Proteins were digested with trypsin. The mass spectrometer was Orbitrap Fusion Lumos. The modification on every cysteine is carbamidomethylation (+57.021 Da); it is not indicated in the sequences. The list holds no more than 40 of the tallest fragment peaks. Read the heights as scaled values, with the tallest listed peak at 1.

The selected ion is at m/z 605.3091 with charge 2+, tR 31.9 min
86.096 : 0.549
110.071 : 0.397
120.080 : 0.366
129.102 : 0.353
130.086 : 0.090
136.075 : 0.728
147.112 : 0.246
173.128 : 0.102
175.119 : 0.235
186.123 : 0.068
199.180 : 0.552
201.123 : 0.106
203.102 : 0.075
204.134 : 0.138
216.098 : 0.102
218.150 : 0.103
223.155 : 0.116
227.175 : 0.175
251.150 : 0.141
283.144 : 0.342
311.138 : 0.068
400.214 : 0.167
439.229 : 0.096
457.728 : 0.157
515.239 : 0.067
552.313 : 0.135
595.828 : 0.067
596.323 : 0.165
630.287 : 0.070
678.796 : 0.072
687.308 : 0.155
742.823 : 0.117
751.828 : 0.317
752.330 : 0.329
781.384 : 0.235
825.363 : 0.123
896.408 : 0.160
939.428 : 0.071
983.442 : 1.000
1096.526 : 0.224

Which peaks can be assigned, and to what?
y1 +R at 175.119 | y3 +TY at 439.229 | y4 +I at 552.313 | y6 +ND at 781.384 | y7 +D at 896.408 | y8 +S at 983.442 | y9 +L at 1096.526 | b2 +IL at 227.175 | a2 at 199.180 | int. LS-CO at 173.128 | int. LS at 201.123 | imm. L/I at 86.096 | imm. Y at 136.075

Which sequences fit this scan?
* ILSDNDITYR (confident)